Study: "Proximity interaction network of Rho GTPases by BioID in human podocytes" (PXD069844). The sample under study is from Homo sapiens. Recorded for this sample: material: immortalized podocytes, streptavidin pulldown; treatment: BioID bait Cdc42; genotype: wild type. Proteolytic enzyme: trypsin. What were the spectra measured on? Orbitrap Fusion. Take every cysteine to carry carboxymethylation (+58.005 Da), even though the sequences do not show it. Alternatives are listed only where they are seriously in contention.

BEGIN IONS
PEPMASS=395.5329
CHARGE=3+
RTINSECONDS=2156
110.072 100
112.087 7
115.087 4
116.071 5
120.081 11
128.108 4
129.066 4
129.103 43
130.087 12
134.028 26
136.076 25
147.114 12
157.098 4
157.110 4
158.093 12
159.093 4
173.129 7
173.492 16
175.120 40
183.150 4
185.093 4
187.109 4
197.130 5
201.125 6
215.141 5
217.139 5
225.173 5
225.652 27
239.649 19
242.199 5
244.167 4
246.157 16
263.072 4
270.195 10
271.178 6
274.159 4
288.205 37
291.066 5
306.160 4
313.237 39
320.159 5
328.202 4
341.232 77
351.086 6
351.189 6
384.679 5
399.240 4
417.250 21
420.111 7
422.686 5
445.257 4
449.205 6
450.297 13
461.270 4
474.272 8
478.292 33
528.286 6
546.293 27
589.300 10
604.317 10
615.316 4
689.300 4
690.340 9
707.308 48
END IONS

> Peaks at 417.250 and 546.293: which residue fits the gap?
That is a gap of 129.043, so it matches glutamate (E) (residue mass 129.043).

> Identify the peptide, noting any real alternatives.
* RLAHCEELR 99%

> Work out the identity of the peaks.
110.072 [immonium H], 112.087 [immonium R-NH3], 157.110 [y1-H2O], 158.093 [y1-NH3], 175.120 [y1], 239.649 [b4++], 242.199 [a2], 263.072 [int. CE-CO], 270.195 [b2], 271.178 [y2-NH3], 288.205 [y2], 291.066 [int. CE], 313.237 [a3], 320.159 [b5++], 341.232 [b3], 384.679 [b6++], 399.240 [y3-H2O], 417.250 [y3], 420.111 [int. CEE], 422.686 [y6++], 449.205 [b7++], 450.297 [a4], 461.270 [b4-NH3], 478.292 [b4], 528.286 [y4-H2O], 546.293 [y4], 689.300 [y5-H2O], 707.308 [y5]